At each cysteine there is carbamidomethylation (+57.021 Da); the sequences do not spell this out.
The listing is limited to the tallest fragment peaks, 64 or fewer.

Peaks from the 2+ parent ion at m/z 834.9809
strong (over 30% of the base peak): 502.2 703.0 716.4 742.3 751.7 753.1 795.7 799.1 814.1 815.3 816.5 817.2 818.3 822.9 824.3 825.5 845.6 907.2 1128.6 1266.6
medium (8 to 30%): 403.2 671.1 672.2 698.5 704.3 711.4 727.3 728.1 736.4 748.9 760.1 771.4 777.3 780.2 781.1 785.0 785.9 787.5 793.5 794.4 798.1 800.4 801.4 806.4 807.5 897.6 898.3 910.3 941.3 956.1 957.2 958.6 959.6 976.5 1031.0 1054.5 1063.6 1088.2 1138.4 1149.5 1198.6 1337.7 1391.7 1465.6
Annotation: 824.3 is b8 | 1128.6 is y12 | 845.6 is y9 | 1266.6 is b12 | 742.3 is y15^2+ | 502.2 is y6 | 716.4 is y8 | 1337.7 is b13 | 806.4 is b8-18 | 711.4 is b7 | 1465.6 is b15 | 1054.5 is b10 | 958.6 is y10 | 807.5 is b8-18 M+1 | 1149.5 is b11-18 | 1391.7 is b14-17 | 403.2 is y5
Proposed peptide: NAIELGLLETLVAAGGK
Match probability: 99%
Alternatives: none close
PTMs: none | Monoisotopic mass: 1667.9458 Da | Error: +0.9 ppm | Intensity explained: 27% | Residues whose order the peaks leave open: N1-A2, I3-L5, G6-L7, A14-G15, G16-K17

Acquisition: The proteins had been digested by trypsin. The fragmentation method was CID. Fragment masses are of low resolution, good to about 0.5 m/z.